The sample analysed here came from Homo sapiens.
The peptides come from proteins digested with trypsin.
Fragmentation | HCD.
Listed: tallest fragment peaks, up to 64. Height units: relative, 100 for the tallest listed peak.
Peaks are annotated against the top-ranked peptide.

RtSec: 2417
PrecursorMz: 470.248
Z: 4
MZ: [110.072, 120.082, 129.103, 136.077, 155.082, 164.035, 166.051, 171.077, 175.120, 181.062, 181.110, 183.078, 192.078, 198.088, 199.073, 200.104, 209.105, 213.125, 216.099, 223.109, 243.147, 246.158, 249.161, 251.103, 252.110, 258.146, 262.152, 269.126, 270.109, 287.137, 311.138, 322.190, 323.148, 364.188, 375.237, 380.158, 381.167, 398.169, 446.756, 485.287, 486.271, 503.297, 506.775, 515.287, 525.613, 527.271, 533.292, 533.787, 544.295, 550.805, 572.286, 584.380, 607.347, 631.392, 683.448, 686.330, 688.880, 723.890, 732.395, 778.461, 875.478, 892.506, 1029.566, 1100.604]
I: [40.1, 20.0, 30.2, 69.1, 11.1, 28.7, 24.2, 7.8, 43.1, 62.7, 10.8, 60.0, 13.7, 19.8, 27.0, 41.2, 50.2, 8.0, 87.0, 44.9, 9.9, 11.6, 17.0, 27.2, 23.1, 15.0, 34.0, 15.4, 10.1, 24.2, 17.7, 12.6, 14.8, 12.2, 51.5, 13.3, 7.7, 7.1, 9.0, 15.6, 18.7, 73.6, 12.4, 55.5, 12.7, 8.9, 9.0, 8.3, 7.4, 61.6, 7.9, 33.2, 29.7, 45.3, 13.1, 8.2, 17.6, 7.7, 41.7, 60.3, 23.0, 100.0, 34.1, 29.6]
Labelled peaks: 110.072 H immonium, 120.082 F immonium, 136.077 Y immonium, 175.120 y1, 181.110 int(AH-28), 198.088 b2-18, 199.073 b2-17, 200.104 int(QA), 209.105 int(AH), 216.099 b2, 223.109 int(SY-28), 243.147 y4-18^2, 251.103 int(SY), 252.110 int(HN), 262.152 y2, 269.126 b3-18, 270.109 b3-17, 287.137 b3, 322.190 int(IAH), 323.148 int(AHN), 364.188 int(SYI), 375.237 y3, 398.169 b4-17, 446.756 y7^2, 485.287 y4-18, 486.271 y4-17, 503.297 y4, 506.775 y8-17^2, 515.287 y8^2, 550.805 y9^2, 607.347 y10^2, 631.392 y5, 688.880 y11^2, 732.395 y12^2, 778.461 y6, 875.478 y7-17, 892.506 y7, 1029.566 y8, 1100.604 y9
First choice: SQAQSYIAHNFKQLSR - 99%
Modifications: none; Chemical formula: C82H128N26O25; Calculated monoisotopic mass: 1876.9544 Da; Backbone bonds with an ion: 14 of 15; From protein: Kelch repeat and BTB domain-containing protein 7 (KBTBD7, Q8WVZ9); Position in protein: 190-205; Order not shown by the fragments: S1-Q2